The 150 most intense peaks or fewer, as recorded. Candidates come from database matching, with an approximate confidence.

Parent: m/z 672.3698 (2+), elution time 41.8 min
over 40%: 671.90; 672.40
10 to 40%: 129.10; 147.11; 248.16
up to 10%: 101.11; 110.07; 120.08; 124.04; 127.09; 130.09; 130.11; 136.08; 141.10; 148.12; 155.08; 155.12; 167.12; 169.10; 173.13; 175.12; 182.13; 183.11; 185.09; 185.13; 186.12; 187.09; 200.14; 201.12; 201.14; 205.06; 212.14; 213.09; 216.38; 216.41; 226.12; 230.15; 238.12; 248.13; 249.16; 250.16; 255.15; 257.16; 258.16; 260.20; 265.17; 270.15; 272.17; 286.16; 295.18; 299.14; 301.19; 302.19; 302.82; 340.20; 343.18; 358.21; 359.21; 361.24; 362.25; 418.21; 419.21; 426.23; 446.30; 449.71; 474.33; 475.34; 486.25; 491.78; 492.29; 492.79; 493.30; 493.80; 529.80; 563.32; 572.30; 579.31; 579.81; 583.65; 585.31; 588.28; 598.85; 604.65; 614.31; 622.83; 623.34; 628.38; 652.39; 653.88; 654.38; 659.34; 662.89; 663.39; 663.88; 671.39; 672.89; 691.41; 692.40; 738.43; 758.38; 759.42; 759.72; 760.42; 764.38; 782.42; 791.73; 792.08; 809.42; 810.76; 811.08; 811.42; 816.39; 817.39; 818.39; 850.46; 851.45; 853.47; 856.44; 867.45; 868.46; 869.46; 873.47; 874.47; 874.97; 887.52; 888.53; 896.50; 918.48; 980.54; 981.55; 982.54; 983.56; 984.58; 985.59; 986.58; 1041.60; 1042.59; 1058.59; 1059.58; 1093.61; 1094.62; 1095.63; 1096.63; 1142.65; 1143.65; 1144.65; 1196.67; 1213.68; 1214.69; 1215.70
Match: VWGKNPTDSVLK
Confidence in the match: high
Modifications: none; Formula: C61H98N16O18; Precursor mass error: +0.4 ppm; Organism: Mus musculus; Observed mass: 1342.725 Da
Annotation:
- 101.11: imm(K)
- 129.10: y1-H2O
- 130.09: y1-NH3
- 130.11: y1-H2O isotope
- 147.11: y1
- 148.12: y1 isotope
- 258.16: a2
- 260.20: y2
- 286.16: b2
- 343.18: b3
- 446.30: y4
- 529.80: y10++
- 585.31: b5
- 622.83: y11++
- 623.34: y11++ isotope
- 759.42: y7
- 856.44: y8-NH3
- 873.47: y8
- 1058.59: y10

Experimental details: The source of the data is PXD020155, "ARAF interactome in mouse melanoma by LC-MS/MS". Biological source: Mus musculus. Experimental condition: strain: NRAS-mutated mouse melanoma cells; material: cultured melanoma cells; medium: HAM F-12 with 10% fetal bovine serum; extract: anti-ARAF immunoprecipitation, on-bead tryptic digest. Protein digestion was performed with trypsin. Which instrument and fragmentation? Q Exactive HF-X and HCD.